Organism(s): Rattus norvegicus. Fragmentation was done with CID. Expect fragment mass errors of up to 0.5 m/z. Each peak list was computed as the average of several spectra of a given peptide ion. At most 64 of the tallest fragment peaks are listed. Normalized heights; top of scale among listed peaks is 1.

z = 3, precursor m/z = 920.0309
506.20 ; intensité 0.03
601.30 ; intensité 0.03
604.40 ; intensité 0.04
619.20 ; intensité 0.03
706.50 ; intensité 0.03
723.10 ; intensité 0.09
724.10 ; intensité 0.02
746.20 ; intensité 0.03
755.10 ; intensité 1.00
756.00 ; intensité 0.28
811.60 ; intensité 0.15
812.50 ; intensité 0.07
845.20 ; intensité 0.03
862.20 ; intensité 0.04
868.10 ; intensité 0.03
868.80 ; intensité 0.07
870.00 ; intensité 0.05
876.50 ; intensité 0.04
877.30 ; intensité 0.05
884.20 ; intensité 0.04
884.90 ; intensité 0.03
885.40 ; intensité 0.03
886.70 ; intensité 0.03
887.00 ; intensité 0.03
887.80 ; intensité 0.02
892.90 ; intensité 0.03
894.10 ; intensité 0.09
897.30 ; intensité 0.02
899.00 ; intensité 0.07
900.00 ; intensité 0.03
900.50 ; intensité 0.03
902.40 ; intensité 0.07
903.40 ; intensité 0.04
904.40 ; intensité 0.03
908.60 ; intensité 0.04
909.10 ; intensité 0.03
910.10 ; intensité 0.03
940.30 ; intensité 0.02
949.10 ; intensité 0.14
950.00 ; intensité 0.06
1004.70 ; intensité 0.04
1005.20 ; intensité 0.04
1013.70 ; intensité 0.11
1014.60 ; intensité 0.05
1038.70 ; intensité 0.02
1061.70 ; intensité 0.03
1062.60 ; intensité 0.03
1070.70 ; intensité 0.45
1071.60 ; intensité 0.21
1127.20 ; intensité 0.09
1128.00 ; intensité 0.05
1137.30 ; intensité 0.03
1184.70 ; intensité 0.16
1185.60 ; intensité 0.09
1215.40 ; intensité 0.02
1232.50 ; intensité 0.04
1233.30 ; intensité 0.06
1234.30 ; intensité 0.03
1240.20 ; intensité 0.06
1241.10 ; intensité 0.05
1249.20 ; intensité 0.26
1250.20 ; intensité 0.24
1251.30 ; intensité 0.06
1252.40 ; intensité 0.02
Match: TC[+57.0215]EDINEC[+57.0215]DIPGFC[+57.0215]SQHC[+57.0215]VNM[+15.9949]R
Confidence in the match: 99%
Other candidates: none in contention
Calculated monoisotopic mass: 2757.0710 Da
Explained intensity: 48%
From protein: Low-density lipoprotein receptor-related protein 2 (Lrp2, P98158)
Taxon: Rattus norvegicus
Stretches of unproven order: T1-C2, C8-D9, P11-R22
Peak annotations: 506.20 b4; 619.20 b5; 755.10 y12²⁺; 811.60 y13²⁺; 862.20 b7; 949.10 y15²⁺; 1013.70 y16²⁺; 1070.70 y17²⁺; 1127.20 y18²⁺; 1137.30 b9; 1184.70 y19²⁺; 1232.50 b10-H2O; 1249.20 y20²⁺